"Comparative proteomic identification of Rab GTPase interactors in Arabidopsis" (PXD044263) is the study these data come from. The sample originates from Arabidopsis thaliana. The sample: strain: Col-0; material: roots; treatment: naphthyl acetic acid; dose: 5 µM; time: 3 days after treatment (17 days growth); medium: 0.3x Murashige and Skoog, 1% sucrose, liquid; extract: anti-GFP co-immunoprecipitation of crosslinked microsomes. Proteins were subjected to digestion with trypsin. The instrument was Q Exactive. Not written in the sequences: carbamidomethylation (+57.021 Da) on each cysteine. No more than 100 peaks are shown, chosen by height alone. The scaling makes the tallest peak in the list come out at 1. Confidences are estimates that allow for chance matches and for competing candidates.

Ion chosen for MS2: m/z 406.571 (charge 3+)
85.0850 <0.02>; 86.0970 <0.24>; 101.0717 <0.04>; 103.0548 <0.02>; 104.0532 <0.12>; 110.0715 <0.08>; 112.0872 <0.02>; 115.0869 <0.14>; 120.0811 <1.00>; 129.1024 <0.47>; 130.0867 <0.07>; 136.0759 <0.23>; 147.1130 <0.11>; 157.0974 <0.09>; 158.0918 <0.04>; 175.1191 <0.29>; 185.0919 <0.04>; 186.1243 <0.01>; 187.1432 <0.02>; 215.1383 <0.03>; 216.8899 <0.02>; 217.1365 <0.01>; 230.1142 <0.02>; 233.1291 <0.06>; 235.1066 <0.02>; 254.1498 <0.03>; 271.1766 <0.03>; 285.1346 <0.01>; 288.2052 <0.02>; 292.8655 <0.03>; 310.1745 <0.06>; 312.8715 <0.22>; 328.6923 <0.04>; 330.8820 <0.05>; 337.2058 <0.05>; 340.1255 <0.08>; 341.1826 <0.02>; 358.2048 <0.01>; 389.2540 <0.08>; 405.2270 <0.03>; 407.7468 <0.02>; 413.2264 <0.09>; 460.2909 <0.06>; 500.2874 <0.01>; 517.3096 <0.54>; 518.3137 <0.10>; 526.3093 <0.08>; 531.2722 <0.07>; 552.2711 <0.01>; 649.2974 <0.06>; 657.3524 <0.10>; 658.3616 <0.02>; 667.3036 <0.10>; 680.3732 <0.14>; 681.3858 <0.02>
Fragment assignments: 175.1191 y1, 288.2052 y2, 389.2540 y3, 460.2909 y4, 517.3096 y5, 680.3732 y6, 129.1024 b2^2, 158.0918 y1-NH3, 271.1766 y2-NH3, 186.1243 y3-H2O^2, 500.2874 y5-NH3, 157.0974 internal PS-CO, 185.0919 internal PS, 187.1432 internal TI-CO, 215.1383 internal TI, 230.1142 internal GAT, 86.0970 L/I immonium, 112.0872 R-NH3 immonium, 136.0759 Y immonium, 518.3137 y5 M+1
Call: KKPSPYGATIR
Estimated confidence: 99%
Modifications: none | Matched intensity: 46% | Protein match: Lysophospholipid acyltransferase 1 (LPCAT1, F4IDU4) | Location: 200-210 | Organism: Arabidopsis thaliana | Precursor neutral mass: 1216.691 Da